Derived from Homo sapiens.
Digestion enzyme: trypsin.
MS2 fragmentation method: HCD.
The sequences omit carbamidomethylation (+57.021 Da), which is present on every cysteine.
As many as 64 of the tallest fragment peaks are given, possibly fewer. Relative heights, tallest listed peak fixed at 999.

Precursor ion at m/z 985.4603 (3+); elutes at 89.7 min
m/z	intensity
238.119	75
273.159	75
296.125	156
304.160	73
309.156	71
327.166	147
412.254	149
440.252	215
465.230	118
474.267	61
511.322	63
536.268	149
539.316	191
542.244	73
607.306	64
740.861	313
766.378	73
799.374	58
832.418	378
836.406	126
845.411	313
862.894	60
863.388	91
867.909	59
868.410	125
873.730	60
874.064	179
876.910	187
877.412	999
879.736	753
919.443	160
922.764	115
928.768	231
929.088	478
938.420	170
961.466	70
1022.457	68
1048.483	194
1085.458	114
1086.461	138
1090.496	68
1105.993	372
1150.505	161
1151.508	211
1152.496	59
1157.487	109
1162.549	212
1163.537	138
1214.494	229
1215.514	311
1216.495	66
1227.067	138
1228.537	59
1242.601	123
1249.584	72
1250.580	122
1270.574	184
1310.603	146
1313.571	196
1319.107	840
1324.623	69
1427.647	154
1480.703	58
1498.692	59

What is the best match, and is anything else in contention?
GLFPSELDEELEDRPHEEPGAAAGSSSK
Estimated confidence: 0.99
Close rivals: nothing close

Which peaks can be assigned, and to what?
y5 at 465.23; y6 at 536.27; y7 at 607.31; y7^2 at 304.16; y10 at 832.42; y11 at 961.47; y12 at 1090.50; y14 at 1324.62; y15 at 1480.70; y15^2 at 740.86; y17^2 at 862.89; y18^2 at 919.44; y20^2 at 1048.48; y21^2 at 1105.99; y22^2 at 1162.55; y23^2 at 1227.07; y24^2 at 1270.57; y25^2 at 1319.11; y25^3 at 879.74; y25-NH3^2 at 1310.60; internal PSELD at 542.24; y17^2 13C at 863.39
Likely also present: TIPGTALVEM(+15.99)GDEYAVER/2 at m/z 983.97, with y4 at 474.27; y6 at 766.38; y8 at 938.42; y9 at 1085.46; y10 at 1214.49; y11 at 1313.57